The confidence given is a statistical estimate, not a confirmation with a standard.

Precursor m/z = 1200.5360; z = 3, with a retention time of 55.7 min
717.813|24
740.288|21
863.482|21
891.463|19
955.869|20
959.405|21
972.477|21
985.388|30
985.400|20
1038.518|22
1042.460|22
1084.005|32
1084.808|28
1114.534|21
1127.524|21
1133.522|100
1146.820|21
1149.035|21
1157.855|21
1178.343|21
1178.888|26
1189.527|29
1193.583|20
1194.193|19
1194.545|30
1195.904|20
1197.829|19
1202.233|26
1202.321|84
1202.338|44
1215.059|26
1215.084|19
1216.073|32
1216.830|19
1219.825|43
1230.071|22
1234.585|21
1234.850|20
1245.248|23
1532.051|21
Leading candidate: MYFLTAHHCGM(+15.99)GTASTAASIVVYWNYQNSTCR
Certainty: 20%
Runners-up: M(+15.99)YFLTAHHCGMGTASTAASIVVYWNYQNSTCR (15%); another sequence or form (65%)
Same sequence; the site is what is uncertain.
Fragment assignments, taking the likeliest candidate: 985.40 y8 | 1084.01 b21++ | 1133.52 b22++ | 1194.55 prec-H2O+++ | 1215.06 b23++

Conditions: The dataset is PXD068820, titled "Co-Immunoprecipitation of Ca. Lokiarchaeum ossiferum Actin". Biological source: Candidatus Lokiarchaeum ossiferum. Sample conditions: material: formaldehyde-crosslinked cell lysate; treatment: anti-Lokiactin antibody pull-down; extract: immunoprecipitation, on-bead digest. For digestion, trypsin was used. MS/MS acquired on timsTOF HT.